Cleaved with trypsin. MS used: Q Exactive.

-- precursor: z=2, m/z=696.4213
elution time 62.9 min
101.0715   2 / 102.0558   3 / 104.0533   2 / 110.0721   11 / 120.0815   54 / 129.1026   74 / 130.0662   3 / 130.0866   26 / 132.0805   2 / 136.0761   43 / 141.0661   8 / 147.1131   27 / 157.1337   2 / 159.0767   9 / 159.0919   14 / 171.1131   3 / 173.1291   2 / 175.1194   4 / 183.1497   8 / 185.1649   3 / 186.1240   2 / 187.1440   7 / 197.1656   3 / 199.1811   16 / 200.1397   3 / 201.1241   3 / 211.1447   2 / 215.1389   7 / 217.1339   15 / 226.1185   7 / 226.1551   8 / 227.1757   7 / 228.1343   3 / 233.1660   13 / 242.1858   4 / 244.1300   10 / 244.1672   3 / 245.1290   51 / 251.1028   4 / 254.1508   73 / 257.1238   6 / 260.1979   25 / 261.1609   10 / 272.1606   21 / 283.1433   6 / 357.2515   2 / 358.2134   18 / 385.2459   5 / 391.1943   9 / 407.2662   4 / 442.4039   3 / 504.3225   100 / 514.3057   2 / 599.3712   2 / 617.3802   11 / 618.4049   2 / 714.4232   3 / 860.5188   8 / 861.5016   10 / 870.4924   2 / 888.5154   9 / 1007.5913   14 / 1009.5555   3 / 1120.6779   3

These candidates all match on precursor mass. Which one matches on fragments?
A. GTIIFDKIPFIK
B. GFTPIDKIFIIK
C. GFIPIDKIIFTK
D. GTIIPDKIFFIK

GTIIFDKIPFIK (A).

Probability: 0.99
Peak labels: 504.3225 [y4] | 129.1026 [y1-H2O] | 254.1508 [b3-H2O] | 120.0815 [imm. F] | 245.1290 [PF internal] | 147.1131 [y1] | 130.0866 [y1-NH3] | 260.1979 [y2] | 272.1606 [b3] | 358.2134 [IPF internal] | 199.1811 [II-CO internal] | 217.1339 [PF-CO internal] | 1007.5913 [y8] | 233.1660 [IF-CO internal] | 617.3802 [y10^2+] | 244.1300 [DK internal] | 261.1609 [IF internal] | 888.5154 [b8] | 159.0767 [b2] | 183.1497 [IP-CO internal] | 860.5188 [y7] | 141.0661 [b2-H2O] | 227.1757 [II internal] | 187.1440 [TI-CO internal] | 215.1389 [TI internal] | 385.2459 [b4] | 242.1858 [y2-H2O] | 407.2662 [y3] | 1120.6779 [y9] | 244.1672 [a3] | 357.2515 [a4] | 514.3057 [b5-H2O] | 211.1447 [IP internal]